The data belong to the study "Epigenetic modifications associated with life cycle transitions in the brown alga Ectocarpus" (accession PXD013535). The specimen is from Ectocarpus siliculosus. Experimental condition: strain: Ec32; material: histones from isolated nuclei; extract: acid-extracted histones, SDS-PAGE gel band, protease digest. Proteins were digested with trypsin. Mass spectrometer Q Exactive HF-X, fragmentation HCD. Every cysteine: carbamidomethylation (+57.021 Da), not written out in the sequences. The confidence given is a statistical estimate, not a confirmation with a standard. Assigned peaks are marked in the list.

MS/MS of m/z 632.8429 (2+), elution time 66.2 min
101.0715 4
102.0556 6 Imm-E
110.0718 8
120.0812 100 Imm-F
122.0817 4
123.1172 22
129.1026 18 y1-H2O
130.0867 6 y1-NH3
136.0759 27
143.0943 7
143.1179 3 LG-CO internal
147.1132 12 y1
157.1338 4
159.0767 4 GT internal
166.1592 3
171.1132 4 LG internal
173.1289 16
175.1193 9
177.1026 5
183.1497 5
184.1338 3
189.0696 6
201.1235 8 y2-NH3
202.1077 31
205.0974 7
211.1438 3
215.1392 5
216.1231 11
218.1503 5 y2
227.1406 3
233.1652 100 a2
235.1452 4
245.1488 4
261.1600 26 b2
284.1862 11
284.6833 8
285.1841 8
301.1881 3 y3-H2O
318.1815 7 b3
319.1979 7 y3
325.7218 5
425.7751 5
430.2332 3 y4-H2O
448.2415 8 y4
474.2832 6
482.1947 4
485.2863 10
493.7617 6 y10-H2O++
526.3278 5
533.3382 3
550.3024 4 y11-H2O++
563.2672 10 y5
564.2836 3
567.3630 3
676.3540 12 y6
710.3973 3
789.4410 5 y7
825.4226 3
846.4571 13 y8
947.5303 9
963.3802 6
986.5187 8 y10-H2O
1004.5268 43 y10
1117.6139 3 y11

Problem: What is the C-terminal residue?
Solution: Lysine, K.

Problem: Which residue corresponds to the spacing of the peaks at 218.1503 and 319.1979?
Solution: The step is 101.0476; threonine (T) has residue mass 101.0477 and matches it.

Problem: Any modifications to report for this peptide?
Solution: No, nothing to report.

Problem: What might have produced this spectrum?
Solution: FLGTGLLDETAK
Match confidence: 0.99

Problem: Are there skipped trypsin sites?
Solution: Count: 0.

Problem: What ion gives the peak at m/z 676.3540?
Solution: m/z 676.3540, ion y6, the last 6 residues (LDETAK), charge 1+.

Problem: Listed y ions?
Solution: y1, y2, y3, y4, y5, y6, y7, y8, y10 and y11.